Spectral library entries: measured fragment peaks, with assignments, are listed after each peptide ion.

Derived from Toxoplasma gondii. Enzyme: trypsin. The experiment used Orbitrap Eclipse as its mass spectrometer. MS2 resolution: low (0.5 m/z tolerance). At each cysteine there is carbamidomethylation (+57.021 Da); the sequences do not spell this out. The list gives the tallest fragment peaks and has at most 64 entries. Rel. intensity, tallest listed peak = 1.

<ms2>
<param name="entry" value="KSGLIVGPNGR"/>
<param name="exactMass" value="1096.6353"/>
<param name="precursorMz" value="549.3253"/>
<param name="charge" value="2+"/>
<x>84.00 85.03 86.07 101.04 102.08 129.06 130.07 157.13 175.10 216.13 246.26 258.13 342.18 355.26 358.29 359.24 370.04 386.22 387.35 415.27 421.14 443.45 444.15 446.26 454.40 471.28 477.58 483.34 484.26 485.38 499.42 500.32 501.29 508.95 517.14 517.89 518.63 519.84 533.15 534.68 541.11 541.83 555.42 571.45 572.38 599.46 600.40 601.36 602.86 612.35 675.18 680.44 712.56 713.46 714.40 715.52 798.48 826.65 883.58 884.59 969.67 970.70 971.62 972.64</x>
<I>1.00 0.17 0.24 0.17 0.09 0.75 0.13 0.25 0.22 0.10 0.10 0.10 0.11 0.09 0.14 0.13 0.10 0.14 0.10 0.11 0.10 0.12 0.12 0.11 0.13 0.15 0.13 0.19 0.15 0.12 0.10 0.61 0.44 0.12 0.09 0.38 0.09 0.11 0.22 0.09 0.29 0.14 0.13 0.10 0.12 0.47 0.49 0.15 0.10 0.10 0.10 0.09 0.30 0.45 0.17 0.10 0.10 0.10 0.45 0.20 0.09 0.52 0.42 0.13</I>
<annotation>"" "" "immonium L/I" "a1" "" "" "" "y1-H2O" "y1" "b2" "" "" "" "" "a4" "" "" "b4" "" "" "" "y4" "" "" "" "" "" "y5-NH3" "" "" "b5" "y5" "" "" "" "" "" "" "" "" "" "" "" "" "" "y6" "" "" "" "" "" "" "y7" "" "" "" "" "" "" "" "y10" "" "" ""</annotation>
</ms2>
Chance of being right: 99%

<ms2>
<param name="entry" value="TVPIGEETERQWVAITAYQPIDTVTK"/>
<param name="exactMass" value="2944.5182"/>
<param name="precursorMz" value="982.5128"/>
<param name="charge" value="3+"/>
<x>130.11 159.13 173.13 183.16 201.11 211.20 248.17 268.17 326.21 397.23 448.39 520.67 526.39 563.40 599.77 600.50 614.03 649.56 654.56 663.55 664.42 684.88 691.06 699.12 700.10 705.05 740.67 741.64 749.58 755.63 756.59 763.72 773.58 774.56 775.72 797.17 798.02 799.29 806.15 833.15 884.58 885.62 901.65 1030.98 1064.67 1065.68 1135.74 1136.68 1226.76 1236.79 1237.81 1240.65 1268.48 1269.36 1325.03 1325.79 1326.77 1349.89 1350.86 1373.58 1374.47 1396.85 1420.93 1421.94</x>
<I>0.15 0.10 0.49 0.30 0.15 0.13 0.10 0.11 0.09 0.09 0.18 0.12 0.11 0.13 0.21 0.18 0.48 0.24 0.10 0.50 0.15 0.10 0.12 0.94 0.28 0.14 0.15 0.13 0.09 0.33 0.12 0.09 1.00 0.40 0.17 0.47 0.17 0.22 0.21 0.10 0.21 0.12 0.21 0.10 0.47 0.32 0.33 0.17 0.12 0.46 0.30 0.13 0.31 0.24 0.12 0.17 0.12 0.12 0.10 0.43 0.37 0.14 0.21 0.17</I>
<annotation>"" "immonium W" "a2" "" "b2" "" "y2" "" "" "" "y4" "" "" "y5" "" "" "" "" "" "" "" "" "" "" "" "" "" "" "" "" "" "b13 2+" "y7" "y7 isotope" "" "" "" "b14 2+" "" "" "y8-NH3" "y8-NH3 isotope" "y8" "" "y9" "y9 isotope" "y10" "y10 isotope" "" "y11" "y11 isotope" "b11" "y22 2+" "" "y23 2+" "" "" "y12" "y12 isotope" "y24 2+" "" "" "y13" "y13 isotope"</annotation>
</ms2>
Chance of being right: 99%